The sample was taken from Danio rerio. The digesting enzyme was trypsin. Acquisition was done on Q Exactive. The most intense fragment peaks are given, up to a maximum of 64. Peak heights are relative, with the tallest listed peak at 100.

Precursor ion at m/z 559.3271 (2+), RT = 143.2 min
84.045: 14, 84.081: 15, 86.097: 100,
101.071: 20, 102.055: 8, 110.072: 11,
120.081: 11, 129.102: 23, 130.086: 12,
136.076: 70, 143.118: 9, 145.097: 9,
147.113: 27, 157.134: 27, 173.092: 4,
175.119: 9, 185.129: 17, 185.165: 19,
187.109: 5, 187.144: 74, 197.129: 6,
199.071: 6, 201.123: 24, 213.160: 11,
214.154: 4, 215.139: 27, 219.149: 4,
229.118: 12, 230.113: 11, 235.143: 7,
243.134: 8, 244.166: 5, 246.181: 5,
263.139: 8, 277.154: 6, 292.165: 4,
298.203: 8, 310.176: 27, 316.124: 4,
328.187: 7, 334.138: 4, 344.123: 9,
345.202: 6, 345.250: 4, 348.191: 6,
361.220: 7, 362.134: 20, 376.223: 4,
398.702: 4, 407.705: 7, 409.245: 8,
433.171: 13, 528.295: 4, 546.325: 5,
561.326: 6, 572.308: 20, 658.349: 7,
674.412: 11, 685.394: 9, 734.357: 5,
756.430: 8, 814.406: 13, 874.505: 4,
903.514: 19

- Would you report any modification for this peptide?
  No, none to report.

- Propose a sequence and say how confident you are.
  TITQLTDVVK
Match confidence: 99%

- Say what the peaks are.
  147.113 y1 +K
246.181 y2 +V
345.250 y3 +V
561.326 y5 +TD
674.412 y6 +L
903.514 y8 +TQ
215.139 b2 +TI
129.102 y1-H2O
130.086 y1-NH3
197.129 b2-H2O
187.144 a2
84.045 imm. Q-NH3
84.081 imm. K-NH3
86.097 imm. L/I
101.071 imm. Q

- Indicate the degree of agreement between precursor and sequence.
  Against the calculated m/z of 559.3268, the error is +0.5 ppm.